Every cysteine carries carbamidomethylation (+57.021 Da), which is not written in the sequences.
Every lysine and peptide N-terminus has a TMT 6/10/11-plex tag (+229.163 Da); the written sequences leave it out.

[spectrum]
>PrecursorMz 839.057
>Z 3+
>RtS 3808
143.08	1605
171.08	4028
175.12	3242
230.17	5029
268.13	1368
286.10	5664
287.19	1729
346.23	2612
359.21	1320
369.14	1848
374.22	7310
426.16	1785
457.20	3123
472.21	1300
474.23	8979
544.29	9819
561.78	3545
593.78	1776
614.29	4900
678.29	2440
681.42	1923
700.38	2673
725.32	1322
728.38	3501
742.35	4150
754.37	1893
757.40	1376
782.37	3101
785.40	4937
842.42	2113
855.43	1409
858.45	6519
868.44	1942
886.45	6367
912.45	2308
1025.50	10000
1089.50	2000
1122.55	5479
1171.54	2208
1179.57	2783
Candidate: GSP[Oxidation]GPSGTP[Oxidation]GDTGPP[Oxidation]GLQGM[Oxidation]P[Oxidation]GER (confidence 70%)
Peak labels: internal P[Oxidation]G-CO (143.08); internal P[Oxidation]G (171.08); y_1 (175.12); tag ion (230.17); internal P[Oxidation]GP (268.13); internal P[Oxidation]GD (286.10); b_1 (287.19); a_2 (346.23); b_2 (374.22); y_4-NH3 (457.20); y_4 (474.23); b_4 (544.29); y_11-CH4SO^2 (561.78); y_11^2 (593.78); y_6-CH4SO (614.29); y_6 (678.29); a_6 (700.38); b_6 (728.38); y_7-CH4SO (742.35); a_7 (757.40); b_7 (785.40); y_8-CH4SO (855.43); a_8 (858.45); b_8-H2O (868.44); b_8 (886.45); y_9-CH4SO (912.45); y_10-CH4SO (1025.50); y_10 (1089.50); y_11-CH4SO (1122.55); b_11 (1171.54); y_12-CH4SO (1179.57)

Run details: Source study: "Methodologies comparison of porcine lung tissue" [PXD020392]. This sample is of Sus scrofa domesticus origin. Protein digestion was performed with trypsin. Fragmentation: HCD; instrument: Orbitrap Fusion Lumos.